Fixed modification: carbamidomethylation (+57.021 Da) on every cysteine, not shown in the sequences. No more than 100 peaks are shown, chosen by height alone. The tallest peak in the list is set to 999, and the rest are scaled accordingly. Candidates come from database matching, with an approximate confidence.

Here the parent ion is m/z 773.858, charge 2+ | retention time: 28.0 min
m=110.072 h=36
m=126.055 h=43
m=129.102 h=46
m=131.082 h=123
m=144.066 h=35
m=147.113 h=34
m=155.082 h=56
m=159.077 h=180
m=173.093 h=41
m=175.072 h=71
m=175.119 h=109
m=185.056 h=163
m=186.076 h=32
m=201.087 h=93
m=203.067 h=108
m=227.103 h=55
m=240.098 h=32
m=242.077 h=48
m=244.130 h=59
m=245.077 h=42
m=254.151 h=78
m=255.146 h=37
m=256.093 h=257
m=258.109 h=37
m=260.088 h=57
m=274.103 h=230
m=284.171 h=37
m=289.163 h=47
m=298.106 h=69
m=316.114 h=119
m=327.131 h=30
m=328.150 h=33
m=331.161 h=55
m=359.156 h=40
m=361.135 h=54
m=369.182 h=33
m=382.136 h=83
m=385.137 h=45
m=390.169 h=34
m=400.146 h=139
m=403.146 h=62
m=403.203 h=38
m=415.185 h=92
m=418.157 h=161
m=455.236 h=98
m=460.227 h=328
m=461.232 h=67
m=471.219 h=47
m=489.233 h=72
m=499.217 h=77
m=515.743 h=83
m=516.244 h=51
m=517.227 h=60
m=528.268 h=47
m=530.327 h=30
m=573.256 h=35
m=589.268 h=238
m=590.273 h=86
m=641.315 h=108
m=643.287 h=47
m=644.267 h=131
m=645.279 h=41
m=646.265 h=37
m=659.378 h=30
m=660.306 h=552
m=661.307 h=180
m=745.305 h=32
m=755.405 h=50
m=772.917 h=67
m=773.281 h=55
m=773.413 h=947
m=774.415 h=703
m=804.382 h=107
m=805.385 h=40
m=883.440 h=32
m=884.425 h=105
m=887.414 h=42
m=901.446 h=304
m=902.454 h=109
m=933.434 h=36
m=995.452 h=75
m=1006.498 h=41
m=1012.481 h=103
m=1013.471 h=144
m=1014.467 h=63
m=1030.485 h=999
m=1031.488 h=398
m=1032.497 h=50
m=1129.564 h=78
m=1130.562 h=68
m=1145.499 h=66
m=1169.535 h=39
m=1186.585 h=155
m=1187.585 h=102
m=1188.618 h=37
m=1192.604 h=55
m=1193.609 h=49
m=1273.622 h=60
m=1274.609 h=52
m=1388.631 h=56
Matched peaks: y1 (175.119), y2 (289.163), y3 (403.203), y4 (460.227), y5 (589.268), y6 (660.306), y8 (901.446), y9 (1030.485), y9^2+ (515.743), y10 (1129.564), y11 (1186.585), y12 (1273.622), y13 (1388.631), b2 (159.077), b3 (274.103), b4 (361.135), b5 (418.157), b6 (517.227), b7 (646.265), b9 (887.414), y6-17 (643.287), y8-18 (883.440), y8-17 (884.425), y9-18 (1012.481), y9-17 (1013.471), y11-17 (1169.535), b3-18 (256.093), b5-18 (400.146), b6-18 (499.217), a2 (131.082), a6 (489.233), int AE-28 (173.093), int DS-28 (175.072), int DS-18 (185.056), int AE (201.087), int DS (203.067), int EQ-18 (240.098), int DSG-18 (242.077), int SGV (244.130), int EQ (258.109), int DSG (260.088), int DSGV (359.156), y4 M+1 (461.232), y9^2+ M+1 (516.244), y5 M+1 (590.273), y6 M+1 (661.307), y8 M+1 (902.454), y9-17 M+1 (1014.467), y9 M+1 (1031.488), y9 M+2 (1032.497), y10 M+1 (1130.562), y11 M+1 (1187.585)
Peptide: SADSGVEQLAEGNNR (prob. 0.99)
Modified residues: none
Formula: C60H99N21O27
Theoretical neutral mass: 1545.7019 Da
Matched intensity: 62%
Bond coverage: 12 of 14
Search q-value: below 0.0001

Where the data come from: Digestion protease: trypsin. Fragmented using HCD.